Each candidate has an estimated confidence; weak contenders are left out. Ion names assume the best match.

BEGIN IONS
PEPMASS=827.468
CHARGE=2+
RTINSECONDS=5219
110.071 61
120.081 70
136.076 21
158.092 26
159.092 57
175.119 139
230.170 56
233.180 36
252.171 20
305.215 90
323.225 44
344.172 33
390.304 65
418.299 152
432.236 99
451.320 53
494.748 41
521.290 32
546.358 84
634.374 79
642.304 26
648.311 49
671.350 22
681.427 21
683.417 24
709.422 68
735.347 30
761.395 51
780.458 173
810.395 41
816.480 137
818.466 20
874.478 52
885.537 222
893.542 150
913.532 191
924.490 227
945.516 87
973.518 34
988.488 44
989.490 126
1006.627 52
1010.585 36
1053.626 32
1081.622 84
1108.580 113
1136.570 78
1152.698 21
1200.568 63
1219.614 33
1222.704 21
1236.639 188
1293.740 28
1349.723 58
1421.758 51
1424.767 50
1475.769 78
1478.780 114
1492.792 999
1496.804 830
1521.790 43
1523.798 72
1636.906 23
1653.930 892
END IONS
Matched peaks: {"136.076": "immonium Y", "158.092": "y1-NH3", "159.092": "immonium W", "175.119": "y1", "305.215": "whole tag", "344.172": "y2-NH3", "390.304": "a1", "418.299": "b1", "432.236": "y3", "546.358": "b2", "648.311": "y5", "681.427": "a3", "709.422": "b3", "761.395": "y6", "780.458": "b4", "818.466": "prec-H2O^2", "874.478": "y7", "893.542": "b5", "945.516": "y8", "1006.627": "b6", "1108.580": "y9", "1219.614": "y10-NH3", "1222.704": "b8", "1236.639": "y10", "1293.740": "b9", "1653.930": "prec"}
Top hit: [TMTpro]-LQYAIISEAWR - near certain, 99%
Modified residues: a TMTpro tag on the N-terminus
Elemental formula: C71[13C]7H121N17[15N]2O20
Share of listed intensity explained: 39%
Bonds covered: 9 of 10
Organism: Rattus norvegicus
Precursor neutral mass: 1652.921 Da

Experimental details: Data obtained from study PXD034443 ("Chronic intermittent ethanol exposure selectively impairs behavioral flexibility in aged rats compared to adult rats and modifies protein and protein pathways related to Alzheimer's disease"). This sample is of Rattus norvegicus origin. Sample details: material: hippocampus; time: aged (70 weeks old at start); tmt mix: ethanol gavage and water gavage rats; fraction: 14. The digesting enzyme was trypsin. The mass spectrometer used for acquisition was Q Exactive HF.